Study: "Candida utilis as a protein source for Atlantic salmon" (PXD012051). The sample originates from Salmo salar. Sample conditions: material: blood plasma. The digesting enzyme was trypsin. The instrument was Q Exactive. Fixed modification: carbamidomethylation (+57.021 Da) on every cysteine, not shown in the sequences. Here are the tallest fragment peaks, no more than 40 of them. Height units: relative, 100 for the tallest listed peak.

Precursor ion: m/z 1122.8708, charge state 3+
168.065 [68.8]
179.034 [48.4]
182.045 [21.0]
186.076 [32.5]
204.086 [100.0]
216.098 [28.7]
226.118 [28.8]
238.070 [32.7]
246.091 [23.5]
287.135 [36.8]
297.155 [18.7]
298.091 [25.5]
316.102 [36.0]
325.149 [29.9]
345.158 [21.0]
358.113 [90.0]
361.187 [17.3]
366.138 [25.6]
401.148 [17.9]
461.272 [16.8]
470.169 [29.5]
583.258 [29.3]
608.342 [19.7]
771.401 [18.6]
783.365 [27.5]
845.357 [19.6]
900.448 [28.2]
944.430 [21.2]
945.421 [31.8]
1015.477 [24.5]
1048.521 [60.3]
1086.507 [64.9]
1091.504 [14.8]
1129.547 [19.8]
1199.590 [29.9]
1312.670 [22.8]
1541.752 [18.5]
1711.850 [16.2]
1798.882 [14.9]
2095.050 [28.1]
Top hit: QSAMSIMNVFYPAGASGLNDLIADEYFKDAK
Match confidence: very high
Molecular formula: C150H228N36O48S2
Error: -1.3 ppm
Share of listed intensity explained: 46%
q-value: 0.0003
Observed mass: 3365.591 Da
Fragment ions: 1086.507 [y9], 287.135 [b3], 945.421 [b9-NH3], 1199.590 [y10], 226.118 [internal PAG], 216.098 [b2], 900.448 [y7], 2095.050 [y20], 1015.477 [y8], 1312.670 [y11], 944.430 [b9-H2O], 345.158 [internal MNV], 1129.547 [y21++], 608.342 [y5], 845.357 [b8-H2O], 297.155 [internal PAGA], 771.401 [y6], 1541.752 [y13], 401.148 [b4-NH3], 361.187 [internal NVF], 461.272 [y4], 1711.850 [y15], 1798.882 [y16], 1091.504 [b10-H2O]